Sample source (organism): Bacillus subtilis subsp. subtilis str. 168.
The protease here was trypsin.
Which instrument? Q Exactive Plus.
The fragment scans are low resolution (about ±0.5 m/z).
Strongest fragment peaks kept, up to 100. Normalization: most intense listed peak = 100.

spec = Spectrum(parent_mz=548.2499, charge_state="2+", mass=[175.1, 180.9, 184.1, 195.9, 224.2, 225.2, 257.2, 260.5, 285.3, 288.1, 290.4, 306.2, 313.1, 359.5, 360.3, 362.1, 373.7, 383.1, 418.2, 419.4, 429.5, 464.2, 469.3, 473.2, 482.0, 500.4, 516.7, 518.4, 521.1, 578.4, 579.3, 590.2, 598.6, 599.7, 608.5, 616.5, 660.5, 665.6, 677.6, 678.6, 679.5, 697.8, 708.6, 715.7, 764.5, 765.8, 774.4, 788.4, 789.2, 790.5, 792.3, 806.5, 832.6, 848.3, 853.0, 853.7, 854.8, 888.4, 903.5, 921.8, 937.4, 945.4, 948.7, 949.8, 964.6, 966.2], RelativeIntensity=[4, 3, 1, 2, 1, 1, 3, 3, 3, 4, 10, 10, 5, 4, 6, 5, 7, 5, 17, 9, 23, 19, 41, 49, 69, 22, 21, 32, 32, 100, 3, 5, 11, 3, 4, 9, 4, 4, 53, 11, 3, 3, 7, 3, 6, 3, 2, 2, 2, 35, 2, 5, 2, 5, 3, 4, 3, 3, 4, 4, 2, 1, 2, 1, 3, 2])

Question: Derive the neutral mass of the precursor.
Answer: A neutral mass of 1094.485 Da follows from (m/z − 1.00728) × 2.

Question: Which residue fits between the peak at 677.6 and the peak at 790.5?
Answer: The match is leucine or isoleucine (L/I): gap 112.9, residue mass 113.1.

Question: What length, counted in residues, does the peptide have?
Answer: 9 residues long.

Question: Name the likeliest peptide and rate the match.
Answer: GTM[Oxidation]LVC[Carbamidomethyl]QDR
Estimated probability: 0.99

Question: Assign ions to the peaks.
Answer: y1 at 175.1, y2 at 290.4, y3 at 418.2, y4 at 578.4, y5 at 677.6, y6 at 790.5, y7 at 937.4, y7^2 at 469.3, b3 at 306.2, b5 at 518.4, b7 at 806.5, b3-H2O at 288.1, b5-H2O at 500.4, b8-H2O at 903.5, y4 iso1 at 579.3